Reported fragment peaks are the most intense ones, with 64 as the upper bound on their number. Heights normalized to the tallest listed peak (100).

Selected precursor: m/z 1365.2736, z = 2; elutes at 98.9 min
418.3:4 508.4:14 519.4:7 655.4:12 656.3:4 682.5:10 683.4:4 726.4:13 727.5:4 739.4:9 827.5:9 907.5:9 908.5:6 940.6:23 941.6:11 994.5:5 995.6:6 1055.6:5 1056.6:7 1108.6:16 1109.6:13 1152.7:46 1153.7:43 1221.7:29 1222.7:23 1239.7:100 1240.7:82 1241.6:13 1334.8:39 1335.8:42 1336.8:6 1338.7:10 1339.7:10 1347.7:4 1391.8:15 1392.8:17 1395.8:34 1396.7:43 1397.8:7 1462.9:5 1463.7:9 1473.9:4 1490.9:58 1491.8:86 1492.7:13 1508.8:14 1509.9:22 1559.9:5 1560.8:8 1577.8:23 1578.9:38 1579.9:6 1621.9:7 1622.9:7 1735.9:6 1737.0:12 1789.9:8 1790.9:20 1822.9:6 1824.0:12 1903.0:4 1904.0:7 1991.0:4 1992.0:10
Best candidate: (tmtpro)-LTYGPASNLLGVSPDLTAFGK(tmtpro) (very strong)
Modified residues: a TMTpro tag on the N-terminus and a TMTpro tag on K21 | Calculated mass: 2728.5297 Da | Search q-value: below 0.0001 | Taxon: Streptomyces formicae | Neutral mass: 2728.533 Da
What each peak is:
418.3	b1
508.4	y2
519.4	b2
655.4	y3
656.3	y3 M+1
682.5	b3
683.4	b3 M+1
726.4	y4
727.5	y4 M+1
739.4	b4
827.5	y5
907.5	b6
908.5	b6 M+1
940.6	y6
941.6	y6 M+1
994.5	b7
1055.6	y7
1108.6	b8
1109.6	b8 M+1
1152.7	y8
1221.7	b9
1222.7	b9 M+1
1239.7	y9
1240.7	y9 M+1
1334.8	b10
1338.7	y10
1339.7	y10 M+1
1391.8	b11
1395.8	y11
1462.9	a12
1473.9	b12-NH3
1490.9	b12
1491.8	y12-NH3
1492.7	y12-NH3 M+1
1508.8	y12
1559.9	b13-H2O
1560.8	b13-NH3
1577.8	b13
1621.9	y13
1622.9	y13 M+1
1735.9	y14
1789.9	b15
1822.9	y15
1903.0	b16
1991.0	y17

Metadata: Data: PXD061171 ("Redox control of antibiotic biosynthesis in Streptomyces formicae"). The sample originates from Streptomyces formicae. Recorded for this sample: material: whole-cell biomass; medium: SFM agar; time: 5 days growth. The protein sample was treated with trypsin for digestion. MS/MS on Orbitrap Eclipse, fragmentation by CID. Fragment tolerance: 0.5 m/z.